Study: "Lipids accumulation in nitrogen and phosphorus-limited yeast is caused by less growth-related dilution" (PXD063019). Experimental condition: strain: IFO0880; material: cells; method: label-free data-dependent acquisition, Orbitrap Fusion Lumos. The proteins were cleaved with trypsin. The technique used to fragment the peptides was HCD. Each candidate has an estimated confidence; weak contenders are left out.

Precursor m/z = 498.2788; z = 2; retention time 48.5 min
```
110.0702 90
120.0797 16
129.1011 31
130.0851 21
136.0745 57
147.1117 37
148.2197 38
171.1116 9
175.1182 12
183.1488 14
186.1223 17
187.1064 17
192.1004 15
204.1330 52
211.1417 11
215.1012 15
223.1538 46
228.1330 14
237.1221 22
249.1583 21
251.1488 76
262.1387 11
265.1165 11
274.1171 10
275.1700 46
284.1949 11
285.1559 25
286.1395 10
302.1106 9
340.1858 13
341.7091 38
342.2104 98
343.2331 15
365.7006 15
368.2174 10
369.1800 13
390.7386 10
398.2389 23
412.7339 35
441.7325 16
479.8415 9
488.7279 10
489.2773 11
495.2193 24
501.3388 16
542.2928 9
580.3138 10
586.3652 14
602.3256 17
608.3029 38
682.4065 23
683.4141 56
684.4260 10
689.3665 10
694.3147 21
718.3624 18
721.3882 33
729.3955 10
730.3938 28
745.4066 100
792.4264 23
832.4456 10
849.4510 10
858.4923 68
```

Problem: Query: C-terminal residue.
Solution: Lysine (K).

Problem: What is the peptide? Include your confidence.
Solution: HLEDLLAGK [99%]

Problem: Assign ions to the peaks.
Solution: y7 (745.4066); imm(H) (110.0702); b2 (251.1488); y8 (858.4923); y2 (204.1330); a2 (223.1538); y3 (275.1700); b5 (608.3029); y1 (147.1117); b6 (721.3882); y1-H2O (129.1011); b4 (495.2193); b7 (792.4264); y1-NH3 (130.0851); y2-NH3 (187.1064); y2-H2O (186.1223); y5 (501.3388); parent-H2O(2+) (489.2773); b8 (849.4510)

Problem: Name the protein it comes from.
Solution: FGENESH: predicted gene_5.409 protein (FGENESH: predicted gene_5.409, A0A0K3CDL2, Rhodotorula toruloides), residues 402 to 410; it is shared, with other genes numbering 5.

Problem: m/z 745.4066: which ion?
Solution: The annotation at m/z 745.4066 is y7, which stands for the last 7 residues (EDLLAGK), charge 1+.